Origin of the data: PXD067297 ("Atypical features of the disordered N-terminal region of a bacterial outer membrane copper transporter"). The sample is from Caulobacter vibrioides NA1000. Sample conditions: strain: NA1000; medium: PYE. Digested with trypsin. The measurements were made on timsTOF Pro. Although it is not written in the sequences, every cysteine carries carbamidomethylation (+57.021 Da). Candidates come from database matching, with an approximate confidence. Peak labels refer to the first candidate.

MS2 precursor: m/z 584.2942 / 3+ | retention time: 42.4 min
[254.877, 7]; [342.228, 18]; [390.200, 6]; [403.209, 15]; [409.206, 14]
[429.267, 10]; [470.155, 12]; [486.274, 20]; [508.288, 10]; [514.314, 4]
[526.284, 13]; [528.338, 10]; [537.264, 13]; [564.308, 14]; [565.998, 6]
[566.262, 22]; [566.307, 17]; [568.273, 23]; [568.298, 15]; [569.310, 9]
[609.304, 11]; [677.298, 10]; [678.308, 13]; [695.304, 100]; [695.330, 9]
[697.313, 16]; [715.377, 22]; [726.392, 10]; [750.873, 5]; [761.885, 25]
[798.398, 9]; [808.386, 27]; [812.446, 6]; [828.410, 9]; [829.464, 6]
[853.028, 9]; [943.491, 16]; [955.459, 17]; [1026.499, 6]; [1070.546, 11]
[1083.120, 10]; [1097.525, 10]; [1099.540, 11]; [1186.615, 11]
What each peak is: 403.209: y(4), 566.262: y(5) +Y, 695.304: y(6) +E, 808.386: y(7) +I, 955.459: y(8) +F, 1026.499: y(9) +A, 1097.525: y(10) +A, 761.885: y(14)(2+), 526.284: b(5), 943.491: b(9), 677.298: y(6)-H2O, 390.200: int FIE
Leading candidate: VEPSLQAAFIEYGGNR
Estimated probability: 99%
Modified residues: none
Elemental formula: C78H119N21O25
Theoretical neutral mass: 1749.8686 Da
Precursor error: -4.5 ppm
Intensity explained: 42%
Bonds covered: 9 of 15
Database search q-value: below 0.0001
Protein: Ribonuclease E (rne, A0A0H3CAR6)
Position in protein: 50-65
Measured neutral mass: 1749.861 Da
Order not fixed by the main ion series: V1-E2, P3-L5, G13-R16